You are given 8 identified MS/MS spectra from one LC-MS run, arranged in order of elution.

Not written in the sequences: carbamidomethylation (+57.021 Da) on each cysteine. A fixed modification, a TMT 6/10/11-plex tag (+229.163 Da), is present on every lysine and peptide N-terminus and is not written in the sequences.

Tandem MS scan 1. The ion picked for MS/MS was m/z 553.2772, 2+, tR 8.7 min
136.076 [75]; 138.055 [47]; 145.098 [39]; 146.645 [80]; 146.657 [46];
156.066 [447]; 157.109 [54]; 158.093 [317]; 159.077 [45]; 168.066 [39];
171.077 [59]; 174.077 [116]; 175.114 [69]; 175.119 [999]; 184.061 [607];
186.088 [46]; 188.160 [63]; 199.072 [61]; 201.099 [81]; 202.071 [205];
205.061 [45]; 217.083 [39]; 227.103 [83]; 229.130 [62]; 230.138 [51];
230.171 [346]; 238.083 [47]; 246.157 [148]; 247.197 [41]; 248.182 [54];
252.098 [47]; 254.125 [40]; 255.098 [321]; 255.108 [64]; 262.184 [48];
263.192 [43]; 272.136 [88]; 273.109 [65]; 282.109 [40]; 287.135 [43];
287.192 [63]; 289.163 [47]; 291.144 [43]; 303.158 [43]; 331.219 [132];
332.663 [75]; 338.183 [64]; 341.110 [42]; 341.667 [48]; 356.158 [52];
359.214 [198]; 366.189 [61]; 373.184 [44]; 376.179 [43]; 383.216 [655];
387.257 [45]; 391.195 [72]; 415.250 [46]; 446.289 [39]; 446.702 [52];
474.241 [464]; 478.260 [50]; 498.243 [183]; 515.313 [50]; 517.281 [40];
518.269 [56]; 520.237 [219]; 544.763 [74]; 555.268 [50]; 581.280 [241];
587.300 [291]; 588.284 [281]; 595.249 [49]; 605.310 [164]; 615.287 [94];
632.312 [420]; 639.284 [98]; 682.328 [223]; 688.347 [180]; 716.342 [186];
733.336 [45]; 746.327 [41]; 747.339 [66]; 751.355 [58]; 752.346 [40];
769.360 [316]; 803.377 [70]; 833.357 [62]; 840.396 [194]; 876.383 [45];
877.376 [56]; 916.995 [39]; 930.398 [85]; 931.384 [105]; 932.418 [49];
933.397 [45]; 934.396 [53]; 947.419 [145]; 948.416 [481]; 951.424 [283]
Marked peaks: [(175.119, "y1 +R"), (289.163, "y2 +N"), (518.269, "y4 +QT"), (632.312, "y5 +N"), (747.339, "y6 +D"), (359.214, "b1 +E"), (474.241, "b2 +D"), (588.284, "b3 +N"), (716.342, "b4 +Q"), (157.109, "y1-H2O"), (158.093, "y1-NH3"), (272.136, "y2-NH3"), (373.184, "y3-NH3"), (615.287, "y5-NH3"), (331.219, "a1"), (688.347, "a4"), (544.763, "prec-NH3²⁺"), (230.171, "whole tag")]
Top hit: EDNQTNR (secure)
Share of listed intensity explained: 32%

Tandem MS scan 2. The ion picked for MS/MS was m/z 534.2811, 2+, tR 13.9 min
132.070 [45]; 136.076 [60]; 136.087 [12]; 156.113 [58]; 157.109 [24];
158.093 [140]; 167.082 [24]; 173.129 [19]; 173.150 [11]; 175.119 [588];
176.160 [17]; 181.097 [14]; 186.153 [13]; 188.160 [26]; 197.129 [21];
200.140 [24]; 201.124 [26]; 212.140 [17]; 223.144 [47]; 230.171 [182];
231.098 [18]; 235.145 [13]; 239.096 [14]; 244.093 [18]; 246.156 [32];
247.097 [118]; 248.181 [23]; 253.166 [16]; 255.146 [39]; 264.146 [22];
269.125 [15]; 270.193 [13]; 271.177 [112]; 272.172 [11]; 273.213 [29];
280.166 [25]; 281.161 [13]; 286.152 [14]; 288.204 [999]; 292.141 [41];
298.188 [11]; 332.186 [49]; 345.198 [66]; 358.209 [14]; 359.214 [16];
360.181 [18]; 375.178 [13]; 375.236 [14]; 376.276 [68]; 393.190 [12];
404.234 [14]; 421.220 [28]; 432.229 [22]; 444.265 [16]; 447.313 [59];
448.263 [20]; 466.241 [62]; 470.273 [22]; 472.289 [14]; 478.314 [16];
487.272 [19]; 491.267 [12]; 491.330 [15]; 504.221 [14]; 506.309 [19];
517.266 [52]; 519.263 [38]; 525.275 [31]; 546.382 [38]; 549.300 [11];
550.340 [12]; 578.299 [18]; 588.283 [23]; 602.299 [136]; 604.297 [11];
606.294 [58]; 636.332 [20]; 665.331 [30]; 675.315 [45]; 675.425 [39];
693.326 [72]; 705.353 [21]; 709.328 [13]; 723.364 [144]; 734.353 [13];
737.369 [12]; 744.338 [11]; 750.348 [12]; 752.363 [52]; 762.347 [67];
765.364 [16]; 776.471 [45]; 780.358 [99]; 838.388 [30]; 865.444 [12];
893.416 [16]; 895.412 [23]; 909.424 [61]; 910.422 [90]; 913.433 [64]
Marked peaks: [(175.119, "y1 +R"), (288.204, "y2 +L"), (375.236, "y3 +S"), (549.300, "y5 +SS"), (636.332, "y6 +S"), (723.364, "y7 +S"), (345.198, "b1 +D"), (432.229, "b2 +S"), (519.263, "b3 +S"), (606.294, "b4 +S"), (693.326, "b5 +S"), (780.358, "b6 +S"), (157.109, "y1-H2O"), (158.093, "y1-NH3"), (270.193, "y2-H2O"), (271.177, "y2-NH3"), (358.209, "y3-NH3"), (705.353, "y7-H2O"), (588.283, "b4-H2O"), (675.315, "b5-H2O"), (762.347, "b6-H2O"), (404.234, "a2"), (491.267, "a3"), (578.299, "a4"), (665.331, "a5"), (752.363, "a6"), (525.275, "prec-H2O²⁺"), (173.129, "int(SL-CO)"), (201.124, "int(SL)"), (230.171, "whole tag")]
Top hit: DSSSSSLR (secure)
Share of listed intensity explained: 59%

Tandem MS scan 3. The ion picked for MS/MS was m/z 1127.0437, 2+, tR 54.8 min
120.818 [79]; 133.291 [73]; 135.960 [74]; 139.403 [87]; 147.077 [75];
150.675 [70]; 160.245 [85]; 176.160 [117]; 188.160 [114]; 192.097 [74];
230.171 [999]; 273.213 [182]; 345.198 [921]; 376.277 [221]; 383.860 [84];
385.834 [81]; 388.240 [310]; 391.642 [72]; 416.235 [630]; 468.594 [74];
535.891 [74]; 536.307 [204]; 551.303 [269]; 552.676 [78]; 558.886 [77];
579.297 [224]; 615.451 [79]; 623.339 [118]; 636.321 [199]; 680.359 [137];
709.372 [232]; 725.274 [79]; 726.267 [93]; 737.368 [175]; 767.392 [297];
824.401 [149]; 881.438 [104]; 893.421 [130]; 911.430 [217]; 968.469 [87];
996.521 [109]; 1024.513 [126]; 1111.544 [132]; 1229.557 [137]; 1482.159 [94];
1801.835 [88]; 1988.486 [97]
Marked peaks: [(376.277, "y1 +K"), (536.307, "y2 +C"), (623.339, "y3 +S"), (680.359, "y4 +G"), (767.392, "y5 +S"), (881.438, "y6 +N"), (968.469, "y7 +S"), (1229.557, "y10 +SSS"), (345.198, "b1 +D"), (416.235, "b2 +A"), (579.297, "b3 +Y"), (636.321, "b4 +G"), (737.368, "b5 +T"), (824.401, "b6 +S"), (911.430, "b7 +S"), (1024.513, "b8 +L"), (1111.544, "b9 +S"), (893.421, "b7-H2O"), (388.240, "a2"), (551.303, "a3"), (709.372, "a5"), (996.521, "a8"), (230.171, "whole tag")]
Top hit: DAYGTSSLSSSSNSGSCK (secure)
Share of listed intensity explained: 74%

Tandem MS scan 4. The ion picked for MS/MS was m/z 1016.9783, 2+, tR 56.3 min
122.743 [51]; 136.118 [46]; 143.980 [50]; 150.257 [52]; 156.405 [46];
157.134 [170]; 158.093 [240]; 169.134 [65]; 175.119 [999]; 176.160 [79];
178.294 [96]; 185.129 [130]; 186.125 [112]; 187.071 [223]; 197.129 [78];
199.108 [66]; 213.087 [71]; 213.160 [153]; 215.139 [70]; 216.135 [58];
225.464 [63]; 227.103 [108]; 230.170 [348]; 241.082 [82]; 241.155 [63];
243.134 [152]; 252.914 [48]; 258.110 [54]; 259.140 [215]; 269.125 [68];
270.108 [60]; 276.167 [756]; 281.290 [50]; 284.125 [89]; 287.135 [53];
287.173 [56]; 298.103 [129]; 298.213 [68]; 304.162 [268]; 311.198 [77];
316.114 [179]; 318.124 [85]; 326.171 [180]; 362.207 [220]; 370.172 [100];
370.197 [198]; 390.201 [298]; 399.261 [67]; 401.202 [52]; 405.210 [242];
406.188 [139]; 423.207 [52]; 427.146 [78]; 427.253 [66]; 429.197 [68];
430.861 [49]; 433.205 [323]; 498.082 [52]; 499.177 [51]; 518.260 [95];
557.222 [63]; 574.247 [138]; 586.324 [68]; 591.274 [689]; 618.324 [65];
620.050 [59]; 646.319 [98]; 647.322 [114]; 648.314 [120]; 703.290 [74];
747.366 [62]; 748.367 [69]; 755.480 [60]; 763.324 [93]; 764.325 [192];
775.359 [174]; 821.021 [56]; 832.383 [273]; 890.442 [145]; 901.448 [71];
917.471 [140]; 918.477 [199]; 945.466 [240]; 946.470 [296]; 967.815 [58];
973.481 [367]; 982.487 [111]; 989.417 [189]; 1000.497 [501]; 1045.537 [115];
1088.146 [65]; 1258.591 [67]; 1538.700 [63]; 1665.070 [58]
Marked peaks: [(175.119, "y1 +R"), (304.162, "y2 +E"), (433.205, "y3 +E"), (763.324, "y7"), (989.417, "y9 +PE"), (1258.591, "y12 +GLV"), (390.201, "b1 +C"), (518.260, "b2 +Q"), (646.319, "b3 +Q"), (775.359, "b4 +E"), (832.383, "b5 +G"), (945.466, "b6 +L"), (158.093, "y1-NH3"), (287.135, "y2-NH3"), (362.207, "a1"), (618.324, "a3"), (747.366, "a4"), (917.471, "a6"), (284.125, "int(PEG)"), (298.103, "int(ADE-H2O)"), (316.114, "int(ADE)"), (326.171, "int(VPE)"), (557.222, "int(PEGSAD)"), (230.170, "whole tag")]
Top hit: CQQEGLVPEGSADEER (secure)
Share of listed intensity explained: 36%

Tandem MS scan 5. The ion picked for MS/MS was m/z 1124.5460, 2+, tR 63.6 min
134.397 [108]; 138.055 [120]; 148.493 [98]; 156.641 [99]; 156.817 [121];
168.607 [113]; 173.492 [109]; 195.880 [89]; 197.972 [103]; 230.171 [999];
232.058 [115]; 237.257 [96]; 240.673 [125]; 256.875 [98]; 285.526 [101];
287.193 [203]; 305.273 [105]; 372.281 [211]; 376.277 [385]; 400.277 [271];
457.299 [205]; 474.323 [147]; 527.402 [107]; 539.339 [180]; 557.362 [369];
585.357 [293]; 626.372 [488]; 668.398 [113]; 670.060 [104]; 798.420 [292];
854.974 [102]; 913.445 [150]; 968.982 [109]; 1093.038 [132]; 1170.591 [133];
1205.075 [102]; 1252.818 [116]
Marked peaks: [(376.277, "y1 +K"), (539.339, "y2 +Y"), (626.372, "y3 +S"), (798.420, "y5 +GD"), (913.445, "y6 +D"), (287.193, "b1 +G"), (400.277, "b2 +L"), (457.299, "b3 +G"), (585.357, "b4 +Q"), (668.398, "b5-CH4SO"), (1170.591, "b10-CH4SO"), (372.281, "a2"), (557.362, "a4"), (230.171, "whole tag")]
Top hit: GLGQM[+15.9949]TTNADTDGDSYK (secure)
Share of listed intensity explained: 63%

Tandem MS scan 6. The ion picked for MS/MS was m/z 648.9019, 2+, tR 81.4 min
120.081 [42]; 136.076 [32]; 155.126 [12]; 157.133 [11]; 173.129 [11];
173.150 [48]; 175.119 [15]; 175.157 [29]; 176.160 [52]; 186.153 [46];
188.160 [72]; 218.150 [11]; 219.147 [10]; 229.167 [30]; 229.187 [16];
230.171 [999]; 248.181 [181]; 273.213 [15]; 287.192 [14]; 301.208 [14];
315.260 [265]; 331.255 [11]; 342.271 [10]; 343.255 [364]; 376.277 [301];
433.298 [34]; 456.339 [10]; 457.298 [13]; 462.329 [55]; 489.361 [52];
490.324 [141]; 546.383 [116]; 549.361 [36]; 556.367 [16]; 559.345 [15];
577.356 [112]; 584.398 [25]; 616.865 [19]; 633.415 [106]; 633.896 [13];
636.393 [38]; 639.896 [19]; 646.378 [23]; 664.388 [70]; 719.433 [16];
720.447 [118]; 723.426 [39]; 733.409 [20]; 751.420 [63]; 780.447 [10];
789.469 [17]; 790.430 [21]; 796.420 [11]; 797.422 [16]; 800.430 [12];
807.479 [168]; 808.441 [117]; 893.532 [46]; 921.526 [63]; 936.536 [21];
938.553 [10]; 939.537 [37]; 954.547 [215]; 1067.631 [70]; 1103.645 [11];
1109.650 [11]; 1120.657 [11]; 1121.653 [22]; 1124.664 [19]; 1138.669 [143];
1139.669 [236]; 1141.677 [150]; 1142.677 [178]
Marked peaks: [(376.277, "y1 +K"), (489.361, "y2 +L"), (546.383, "y3 +G"), (633.415, "y4 +S"), (720.447, "y5 +S"), (807.479, "y6 +S"), (954.547, "y7 +F"), (343.255, "b1 +L"), (490.324, "b2 +F"), (577.356, "b3 +S"), (664.388, "b4 +S"), (751.420, "b5 +S"), (808.441, "b6 +G"), (921.526, "b7 +L"), (789.469, "y6-H2O"), (936.536, "y7-H2O"), (559.345, "b3-H2O"), (646.378, "b4-H2O"), (733.409, "b5-H2O"), (790.430, "b6-H2O"), (315.260, "a1"), (462.329, "a2"), (549.361, "a3"), (636.393, "a4"), (723.426, "a5"), (780.447, "a6"), (893.532, "a7"), (639.896, "prec-H2O²⁺"), (120.081, "F immonium"), (230.171, "whole tag")]
Top hit: LFSSSGLK (secure)
Share of listed intensity explained: 68%

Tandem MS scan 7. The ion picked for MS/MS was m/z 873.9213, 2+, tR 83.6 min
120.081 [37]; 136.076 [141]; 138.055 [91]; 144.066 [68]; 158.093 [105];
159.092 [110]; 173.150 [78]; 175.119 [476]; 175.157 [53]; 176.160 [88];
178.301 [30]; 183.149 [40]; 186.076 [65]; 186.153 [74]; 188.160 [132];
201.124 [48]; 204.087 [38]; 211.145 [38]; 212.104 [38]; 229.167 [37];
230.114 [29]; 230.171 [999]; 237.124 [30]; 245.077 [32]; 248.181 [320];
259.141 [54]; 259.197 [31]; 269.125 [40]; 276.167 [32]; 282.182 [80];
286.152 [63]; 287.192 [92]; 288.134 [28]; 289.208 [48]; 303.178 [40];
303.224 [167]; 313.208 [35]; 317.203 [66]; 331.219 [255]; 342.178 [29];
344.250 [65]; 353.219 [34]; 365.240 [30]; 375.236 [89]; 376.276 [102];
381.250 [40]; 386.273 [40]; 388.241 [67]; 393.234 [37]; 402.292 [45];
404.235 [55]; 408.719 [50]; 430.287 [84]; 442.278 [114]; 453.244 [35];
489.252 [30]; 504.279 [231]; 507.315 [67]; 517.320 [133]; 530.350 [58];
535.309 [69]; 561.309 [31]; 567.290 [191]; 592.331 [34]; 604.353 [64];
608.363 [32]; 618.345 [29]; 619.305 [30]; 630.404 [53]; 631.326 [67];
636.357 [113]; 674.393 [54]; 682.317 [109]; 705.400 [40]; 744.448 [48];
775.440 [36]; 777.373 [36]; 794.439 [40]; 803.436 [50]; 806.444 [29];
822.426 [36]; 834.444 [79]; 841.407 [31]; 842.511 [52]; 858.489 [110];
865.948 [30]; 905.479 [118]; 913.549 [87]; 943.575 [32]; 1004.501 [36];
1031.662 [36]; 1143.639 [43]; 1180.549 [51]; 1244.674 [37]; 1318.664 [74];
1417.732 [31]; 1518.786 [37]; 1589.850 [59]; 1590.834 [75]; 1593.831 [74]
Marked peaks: [(175.119, "y1 +R"), (303.178, "y2 +Q"), (567.290, "y4 +YT"), (682.317, "y5 +D"), (331.219, "b1 +T"), (388.241, "b2 +G"), (535.309, "b3 +F"), (636.357, "b4 +T"), (1180.549, "b8"), (158.093, "y1-NH3"), (286.152, "y2-NH3"), (618.345, "b4-H2O"), (303.224, "a1"), (507.315, "a3"), (608.363, "a4"), (120.081, "F immonium"), (136.076, "Y immonium"), (159.092, "W immonium"), (230.171, "whole tag")]
Top hit: TGFTWQDDYTQR (secure)
Share of listed intensity explained: 39%
Probable second peptide in the scan: TVSLNNLSADEVTR (2+), giving y2 276.167, y3 375.236, b2 430.287, y4 504.279, b3 517.320, y5 619.305, b4 630.404, b5 744.448, y7 777.373, b6 858.489, y9 1004.501, b10 1244.674, y12 1318.664, y13 1417.732

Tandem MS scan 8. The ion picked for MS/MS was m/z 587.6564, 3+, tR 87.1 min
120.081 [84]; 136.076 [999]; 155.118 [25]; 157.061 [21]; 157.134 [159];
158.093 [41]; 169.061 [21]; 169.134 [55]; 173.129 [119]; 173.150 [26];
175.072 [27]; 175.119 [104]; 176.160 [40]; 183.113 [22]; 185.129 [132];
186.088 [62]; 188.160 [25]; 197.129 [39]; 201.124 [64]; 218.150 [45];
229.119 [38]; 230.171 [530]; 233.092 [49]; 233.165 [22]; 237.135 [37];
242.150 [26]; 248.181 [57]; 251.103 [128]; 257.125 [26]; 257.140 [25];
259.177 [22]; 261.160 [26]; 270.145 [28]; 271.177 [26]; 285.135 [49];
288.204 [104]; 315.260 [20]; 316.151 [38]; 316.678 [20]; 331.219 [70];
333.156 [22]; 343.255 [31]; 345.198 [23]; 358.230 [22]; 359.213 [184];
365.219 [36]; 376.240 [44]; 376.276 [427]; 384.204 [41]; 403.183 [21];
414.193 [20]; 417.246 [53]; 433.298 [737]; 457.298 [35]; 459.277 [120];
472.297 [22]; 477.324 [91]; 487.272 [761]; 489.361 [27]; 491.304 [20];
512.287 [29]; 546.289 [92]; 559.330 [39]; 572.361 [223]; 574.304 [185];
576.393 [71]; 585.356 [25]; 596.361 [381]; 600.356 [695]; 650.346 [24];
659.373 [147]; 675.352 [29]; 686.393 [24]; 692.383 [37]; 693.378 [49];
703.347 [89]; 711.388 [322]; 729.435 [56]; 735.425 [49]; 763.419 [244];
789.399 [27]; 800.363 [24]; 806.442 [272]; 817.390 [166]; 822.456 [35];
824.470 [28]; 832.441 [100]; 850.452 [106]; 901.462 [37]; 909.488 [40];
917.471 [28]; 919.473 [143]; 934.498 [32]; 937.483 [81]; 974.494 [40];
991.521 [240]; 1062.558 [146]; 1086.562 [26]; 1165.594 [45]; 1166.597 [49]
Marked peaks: [(376.276, "y1 +K"), (433.298, "y2 +G"), (596.361, "y3 +Y"), (711.388, "y4 +D"), (824.470, "y5 +L"), (359.213, "b1 +E"), (487.272, "b2 +Q"), (600.356, "b3 +I"), (763.419, "b4 +Y"), (850.452, "b5 +S"), (937.483, "b6 +S"), (1165.594, "b8 +LD"), (693.378, "y4-H2O"), (832.441, "b5-H2O"), (919.473, "b6-H2O"), (331.219, "a1"), (459.277, "a2"), (572.361, "a3"), (735.425, "a4"), (822.456, "a5"), (909.488, "a6"), (157.061, "int(SS-H2O)"), (173.129, "int(SL-CO)"), (175.072, "int(SS)"), (183.113, "int(SL-H2O)"), (201.124, "int(SL)"), (229.119, "int(LD)"), (233.092, "int(YS-H2O)"), (242.150, "int(QI)"), (251.103, "int(YS)"), (316.151, "int(SLD)"), (403.183, "int(SSLD)"), (136.076, "Y immonium"), (230.171, "whole tag"), (1166.597, "b8 M+1")]
Top hit: EQIYSSLDYGK (secure)
Share of listed intensity explained: 65%

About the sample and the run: This sample is of Mus musculus origin. Sample details: material: spinal cord, Triton X-100 insoluble fraction; extract: 0.5% Triton X-100 insoluble fraction. Proteins were proteolysed with trypsin. The mass spectrometer used for acquisition was Orbitrap Fusion Lumos.